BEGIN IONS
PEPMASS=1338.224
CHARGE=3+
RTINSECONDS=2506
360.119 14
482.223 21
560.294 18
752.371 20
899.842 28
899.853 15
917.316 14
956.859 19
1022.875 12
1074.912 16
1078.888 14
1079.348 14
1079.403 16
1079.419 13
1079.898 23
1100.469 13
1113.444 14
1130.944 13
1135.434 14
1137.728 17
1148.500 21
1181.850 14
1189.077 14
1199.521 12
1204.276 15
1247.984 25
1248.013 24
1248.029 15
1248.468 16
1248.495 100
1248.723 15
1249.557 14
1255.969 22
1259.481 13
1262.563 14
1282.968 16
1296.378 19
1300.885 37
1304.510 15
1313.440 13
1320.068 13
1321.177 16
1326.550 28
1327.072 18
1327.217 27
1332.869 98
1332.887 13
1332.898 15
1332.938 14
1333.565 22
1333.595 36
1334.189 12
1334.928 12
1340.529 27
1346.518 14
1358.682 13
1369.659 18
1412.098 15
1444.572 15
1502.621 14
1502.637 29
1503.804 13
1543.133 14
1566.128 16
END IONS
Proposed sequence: (pyro)-QQLEEEEENFSRPQIDENPLDDNS(ph)EEEM(ox)EDAPK - tentative, 45% or ELDEGRY(ph)GVYEDENYEVGSDDEEIPFKC(cam)FIC(cam)R - speculative, 5%
The fragments do not clearly separate these candidates.
Observed mass: 4011.650 Da
Peak identities (top candidate): 1255.97 is y21^2+; 482.22 is b4; 1259.48 is b10; 1346.52 is b11; 1502.64 is b12; 1148.50 is b19^2+; 1262.56 is b21^2+; 1320.07 is b22^2+

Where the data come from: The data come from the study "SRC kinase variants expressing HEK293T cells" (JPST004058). This one is from Homo sapiens. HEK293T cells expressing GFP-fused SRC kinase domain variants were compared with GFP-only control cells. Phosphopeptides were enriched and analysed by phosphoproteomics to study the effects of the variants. Recorded for this sample: strain: HEK293T; material: cell lysate; extract: TiO2 phosphopeptide enrichment; genotype: GFP only (control). The digesting enzyme was trypsin.